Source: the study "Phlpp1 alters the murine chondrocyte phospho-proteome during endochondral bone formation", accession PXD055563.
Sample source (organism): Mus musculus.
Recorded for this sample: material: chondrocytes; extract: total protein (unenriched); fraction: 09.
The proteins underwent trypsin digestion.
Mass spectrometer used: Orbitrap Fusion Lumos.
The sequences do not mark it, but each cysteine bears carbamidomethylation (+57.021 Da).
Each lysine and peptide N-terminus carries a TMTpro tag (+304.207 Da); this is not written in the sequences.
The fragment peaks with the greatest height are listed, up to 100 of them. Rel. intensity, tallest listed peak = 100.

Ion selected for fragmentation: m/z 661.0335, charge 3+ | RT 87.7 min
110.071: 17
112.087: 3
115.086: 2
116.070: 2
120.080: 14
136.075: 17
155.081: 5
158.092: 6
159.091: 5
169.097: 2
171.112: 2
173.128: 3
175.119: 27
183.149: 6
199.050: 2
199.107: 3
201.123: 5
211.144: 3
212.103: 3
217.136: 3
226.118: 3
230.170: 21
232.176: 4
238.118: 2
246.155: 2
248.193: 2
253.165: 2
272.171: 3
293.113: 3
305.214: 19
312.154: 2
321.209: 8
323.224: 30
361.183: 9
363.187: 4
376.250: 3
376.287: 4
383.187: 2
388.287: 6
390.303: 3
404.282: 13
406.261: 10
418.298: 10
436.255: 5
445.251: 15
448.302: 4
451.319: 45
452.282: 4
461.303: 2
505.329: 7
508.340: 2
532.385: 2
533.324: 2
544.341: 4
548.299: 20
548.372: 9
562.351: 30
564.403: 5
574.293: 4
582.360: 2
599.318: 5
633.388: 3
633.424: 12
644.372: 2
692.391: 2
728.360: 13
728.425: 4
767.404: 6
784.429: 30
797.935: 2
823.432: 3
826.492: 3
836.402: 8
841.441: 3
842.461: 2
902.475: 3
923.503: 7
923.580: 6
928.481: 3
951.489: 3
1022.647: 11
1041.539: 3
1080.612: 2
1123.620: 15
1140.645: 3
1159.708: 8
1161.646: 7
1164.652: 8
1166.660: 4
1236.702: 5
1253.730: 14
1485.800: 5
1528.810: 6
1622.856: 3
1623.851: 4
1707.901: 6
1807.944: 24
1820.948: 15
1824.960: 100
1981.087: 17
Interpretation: MYELSLRPIEGNVR (0.99)
PTMs: only the fixed ones; Elemental formula: C81[13C]7H146N22[15N]2O25S; Precursor mass error: -0.0 ppm; Cleavages seen: 10 of 13; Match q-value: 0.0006; Protein's organism: Mus musculus; Precursor neutral mass: 1980.079 Da
Explained peaks: immonium R-NH3 112.087, immonium Y 136.075, y(1)-NH3 158.092, y(1) 175.119, whole tag 305.214, b(1) 436.255, y(4) 445.251, y(5) 574.293, b(2) 599.318, b(3) 728.360, y(7)-NH3 767.404, y(7) 784.429, b(4)-H2O 823.432, b(4) 841.441, y(8)-NH3 923.503, b(5) 928.481, y(10)-NH3 1123.620, y(10) 1140.645, y(11)-NH3 1236.702, y(11) 1253.730, y(13)-NH3 1528.810, b(12) 1707.901, prec 1981.087